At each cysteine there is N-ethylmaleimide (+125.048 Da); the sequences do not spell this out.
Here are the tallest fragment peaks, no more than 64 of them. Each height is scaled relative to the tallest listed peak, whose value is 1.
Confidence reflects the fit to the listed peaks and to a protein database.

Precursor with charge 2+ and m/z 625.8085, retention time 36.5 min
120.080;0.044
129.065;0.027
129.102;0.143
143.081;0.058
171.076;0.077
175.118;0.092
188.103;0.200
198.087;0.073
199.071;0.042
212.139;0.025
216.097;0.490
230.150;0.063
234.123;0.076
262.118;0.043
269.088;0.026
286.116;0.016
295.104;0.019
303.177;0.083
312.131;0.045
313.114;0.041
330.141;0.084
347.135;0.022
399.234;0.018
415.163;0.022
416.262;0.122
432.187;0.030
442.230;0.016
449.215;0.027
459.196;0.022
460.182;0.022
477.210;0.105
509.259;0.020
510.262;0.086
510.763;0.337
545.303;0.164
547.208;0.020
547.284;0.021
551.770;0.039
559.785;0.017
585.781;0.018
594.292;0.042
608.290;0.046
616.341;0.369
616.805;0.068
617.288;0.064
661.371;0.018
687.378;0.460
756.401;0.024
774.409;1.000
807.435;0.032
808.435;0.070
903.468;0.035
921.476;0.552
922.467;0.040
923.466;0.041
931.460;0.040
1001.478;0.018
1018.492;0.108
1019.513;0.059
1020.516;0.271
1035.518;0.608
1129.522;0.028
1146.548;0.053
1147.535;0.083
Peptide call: NTNFSAAEIQR
Confidence: 99%
Next best: none in contention
Elemental formula: C52H83N17O19; Calculated monoisotopic mass: 1249.6051 Da; Share of listed intensity explained: 73%; Bonds covered: 9 of 10; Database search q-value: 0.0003; Measured neutral mass: 1249.602 Da
Annotation:
mz,ion
774.409,y7
1035.518,y9
921.476,y8
216.097,b2
687.378,y6
616.341,y5
188.103,a2
545.303,y4
416.262,y3
1018.492,y9-NH3
477.210,b4
175.118,y1
330.141,b3
303.177,y2
234.123,int NF-CO
198.087,b2-H2O
616.805,precursor-H2O(2+)
143.081,int AA
312.131,b3-H2O
120.080,imm. F
262.118,int NF
199.071,b2-NH3
313.114,b3-NH3
903.468,y8-H2O
449.215,a4
756.401,y7-H2O
459.196,b4-H2O
460.182,b4-NH3
509.259,y9-H2O(2+)
547.208,b5-NH3
399.234,y3-NH3
559.785,y10-H2O(2+)
Another precursor seems to contribute: TKPDFIGSEVR, 2+, precursor 624.83. Ions: b2 230.150, b4 442.230, y5 547.284, y7 807.435, y8 922.467, y9 1019.513

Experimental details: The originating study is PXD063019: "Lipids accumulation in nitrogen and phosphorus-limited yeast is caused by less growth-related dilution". The study covers Yarrowia lipolytica and Rhodotorula toruloides. Peptides were generated by digestion with trypsin. Fragmentation by HCD.